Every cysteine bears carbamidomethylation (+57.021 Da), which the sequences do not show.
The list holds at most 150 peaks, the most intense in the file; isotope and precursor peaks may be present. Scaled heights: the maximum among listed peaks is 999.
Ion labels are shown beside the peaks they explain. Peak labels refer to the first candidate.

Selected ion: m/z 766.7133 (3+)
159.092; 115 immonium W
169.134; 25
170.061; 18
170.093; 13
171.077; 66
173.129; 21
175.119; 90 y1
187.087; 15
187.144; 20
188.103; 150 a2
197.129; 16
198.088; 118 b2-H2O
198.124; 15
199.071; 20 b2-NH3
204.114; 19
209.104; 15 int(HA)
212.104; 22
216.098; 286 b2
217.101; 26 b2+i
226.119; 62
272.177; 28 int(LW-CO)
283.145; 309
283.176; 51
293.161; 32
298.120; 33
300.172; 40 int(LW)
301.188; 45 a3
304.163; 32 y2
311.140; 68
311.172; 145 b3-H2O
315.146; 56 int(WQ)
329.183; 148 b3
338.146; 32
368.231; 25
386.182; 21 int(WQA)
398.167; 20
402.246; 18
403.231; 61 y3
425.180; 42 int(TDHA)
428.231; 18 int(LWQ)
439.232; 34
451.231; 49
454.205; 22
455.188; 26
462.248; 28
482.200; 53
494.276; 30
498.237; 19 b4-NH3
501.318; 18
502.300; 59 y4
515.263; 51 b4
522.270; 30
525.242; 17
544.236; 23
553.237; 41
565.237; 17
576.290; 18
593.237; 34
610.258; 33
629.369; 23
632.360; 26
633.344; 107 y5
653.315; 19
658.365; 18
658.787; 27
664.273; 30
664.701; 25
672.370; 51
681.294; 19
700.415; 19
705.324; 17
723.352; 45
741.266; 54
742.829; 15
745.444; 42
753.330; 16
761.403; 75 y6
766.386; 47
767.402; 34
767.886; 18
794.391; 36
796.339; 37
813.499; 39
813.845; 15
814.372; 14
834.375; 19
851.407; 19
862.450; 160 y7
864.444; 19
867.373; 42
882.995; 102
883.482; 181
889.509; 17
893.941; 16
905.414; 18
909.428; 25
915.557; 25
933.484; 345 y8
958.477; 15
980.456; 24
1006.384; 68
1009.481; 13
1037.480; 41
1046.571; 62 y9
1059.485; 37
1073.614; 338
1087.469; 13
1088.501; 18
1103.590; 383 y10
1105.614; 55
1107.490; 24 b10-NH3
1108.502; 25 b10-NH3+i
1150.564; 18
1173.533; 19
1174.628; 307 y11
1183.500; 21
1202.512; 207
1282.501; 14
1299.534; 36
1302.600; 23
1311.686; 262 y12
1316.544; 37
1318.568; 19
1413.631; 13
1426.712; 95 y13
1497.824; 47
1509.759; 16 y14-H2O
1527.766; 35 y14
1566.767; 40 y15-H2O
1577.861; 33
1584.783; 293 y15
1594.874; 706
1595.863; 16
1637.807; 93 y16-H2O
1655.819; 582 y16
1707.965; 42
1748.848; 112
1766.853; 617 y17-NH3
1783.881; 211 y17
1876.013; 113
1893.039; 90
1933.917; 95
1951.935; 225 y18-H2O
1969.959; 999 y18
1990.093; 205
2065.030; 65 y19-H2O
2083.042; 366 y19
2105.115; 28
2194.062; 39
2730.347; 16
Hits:
* NTLWQAGTDHAGIATQMVVER - 99%
Cleavages seen: 19 of 20
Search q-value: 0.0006
Source protein: Valine--tRNA ligase (valS, A0AA42UA82)
Position in protein: 72-92
Organism: Enterobacter cloacae
Neutral mass: 2297.118 Da

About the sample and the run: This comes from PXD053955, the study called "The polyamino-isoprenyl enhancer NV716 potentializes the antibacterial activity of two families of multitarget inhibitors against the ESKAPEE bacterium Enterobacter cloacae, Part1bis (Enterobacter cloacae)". The sample originates from Enterobacter cloacae. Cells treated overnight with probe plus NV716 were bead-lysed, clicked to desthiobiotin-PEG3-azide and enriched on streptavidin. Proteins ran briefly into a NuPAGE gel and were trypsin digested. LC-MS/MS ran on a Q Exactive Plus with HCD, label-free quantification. Recorded for this sample: strain: ATCC 23355; material: cell lysate; extract: streptavidin enrichment of click-labelled proteins. Digestion protease: trypsin. Instrument: Q Exactive Plus. Fragment peaks have been charge-reduced to 1+ wherever their charge could be determined.